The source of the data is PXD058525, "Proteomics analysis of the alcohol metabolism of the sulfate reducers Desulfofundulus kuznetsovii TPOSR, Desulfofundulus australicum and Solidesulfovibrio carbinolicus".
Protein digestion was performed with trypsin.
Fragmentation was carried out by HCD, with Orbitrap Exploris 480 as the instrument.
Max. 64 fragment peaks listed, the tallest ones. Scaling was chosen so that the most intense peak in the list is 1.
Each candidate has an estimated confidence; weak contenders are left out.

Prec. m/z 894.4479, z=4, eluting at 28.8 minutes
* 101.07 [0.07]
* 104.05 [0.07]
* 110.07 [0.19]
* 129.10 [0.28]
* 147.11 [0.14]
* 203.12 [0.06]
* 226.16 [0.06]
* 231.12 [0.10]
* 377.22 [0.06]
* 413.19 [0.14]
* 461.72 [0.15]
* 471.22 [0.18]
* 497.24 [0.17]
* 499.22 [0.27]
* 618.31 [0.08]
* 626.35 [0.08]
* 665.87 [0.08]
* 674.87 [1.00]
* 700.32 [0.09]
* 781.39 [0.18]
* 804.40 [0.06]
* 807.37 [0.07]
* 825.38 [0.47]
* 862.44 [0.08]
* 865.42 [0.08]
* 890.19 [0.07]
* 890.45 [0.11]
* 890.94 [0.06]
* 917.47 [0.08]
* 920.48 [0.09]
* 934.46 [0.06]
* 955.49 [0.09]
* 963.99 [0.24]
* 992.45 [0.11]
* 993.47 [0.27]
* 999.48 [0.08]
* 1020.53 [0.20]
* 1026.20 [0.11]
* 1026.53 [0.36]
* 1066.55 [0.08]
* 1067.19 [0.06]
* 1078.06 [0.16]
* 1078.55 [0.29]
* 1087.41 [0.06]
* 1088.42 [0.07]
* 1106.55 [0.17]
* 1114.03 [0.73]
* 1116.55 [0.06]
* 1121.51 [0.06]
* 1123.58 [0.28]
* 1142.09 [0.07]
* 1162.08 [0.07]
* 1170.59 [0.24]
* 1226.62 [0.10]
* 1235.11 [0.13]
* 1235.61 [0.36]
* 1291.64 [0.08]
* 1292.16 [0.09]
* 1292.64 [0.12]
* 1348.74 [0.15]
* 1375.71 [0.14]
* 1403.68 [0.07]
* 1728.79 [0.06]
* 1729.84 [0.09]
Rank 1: MVMHPTQPALEGQDISGYRDPKGTALFQEMVK [0.98]
Modifications: none
Calculated monoisotopic mass: 3573.7418 Da
Intensity explained: 87%
Precursor neutral mass: 3573.762 Da
Peak assignments:
* 101.07 [0.07] <imm(Q)>
* 104.05 [0.07] <imm(M)>
* 110.07 [0.19] <imm(H)>
* 129.10 [0.28] <y1-H2O>
* 147.11 [0.14] <y1>
* 203.12 [0.06] <a2>
* 226.16 [0.06] <internal PK>
* 231.12 [0.10] <b2>
* 377.22 [0.06] <y3>
* 413.19 [0.14] <b7²⁺>
* 461.72 [0.15] <b8²⁺>
* 471.22 [0.18] <a4>
* 497.24 [0.17] <b9²⁺>
* 499.22 [0.27] <b4>
* 618.31 [0.08] <b11²⁺>
* 626.35 [0.08] <y11²⁺>
* 665.87 [0.08] <y12-H2O²⁺>
* 674.87 [1.00] <y12²⁺>
* 700.32 [0.09] <unknown>
* 781.39 [0.18] <y6>
* 804.40 [0.06] <unknown>
* 807.37 [0.07] <b7-H2O>
* 825.38 [0.47] <b7>
* 862.44 [0.08] <unknown>
* 865.42 [0.08] <unknown>
* 890.19 [0.07] <prec-NH3⁴⁺>
* 890.45 [0.11] <unknown>
* 890.94 [0.06] <unknown>
* 917.47 [0.08] <y25³⁺>
* 920.48 [0.09] <y16²⁺>
* 934.46 [0.06] <unknown>
* 955.49 [0.09] <y17-NH3²⁺>
* 963.99 [0.24] <y17²⁺>
* 992.45 [0.11] <unknown>
* 993.47 [0.27] <b9>
* 999.48 [0.08] <unknown>
* 1020.53 [0.20] <y18²⁺>
* 1026.20 [0.11] <y28³⁺>
* 1026.53 [0.36] <y28³⁺ iso1>
* 1066.55 [0.08] <y9>
* 1067.19 [0.06] <unknown>
* 1078.06 [0.16] <y19²⁺>
* 1078.55 [0.29] <a10>
* 1087.41 [0.06] <unknown>
* 1088.42 [0.07] <unknown>
* 1106.55 [0.17] <b10>
* 1114.03 [0.73] <b20²⁺>
* 1116.55 [0.06] <unknown>
* 1121.51 [0.06] <unknown>
* 1123.58 [0.28] <y10>
* 1142.09 [0.07] <y20²⁺>
* 1162.08 [0.07] <y21-NH3²⁺>
* 1170.59 [0.24] <y21²⁺>
* 1226.62 [0.10] <y22-NH3²⁺>
* 1235.11 [0.13] <y22²⁺>
* 1235.61 [0.36] <b11>
* 1291.64 [0.08] <y23²⁺>
* 1292.16 [0.09] <unknown>
* 1292.64 [0.12] <b12>
* 1348.74 [0.15] <y12>
* 1375.71 [0.14] <y25²⁺>
* 1403.68 [0.07] <b13-NH3>
* 1728.79 [0.06] <unknown>
* 1729.84 [0.09] <unknown>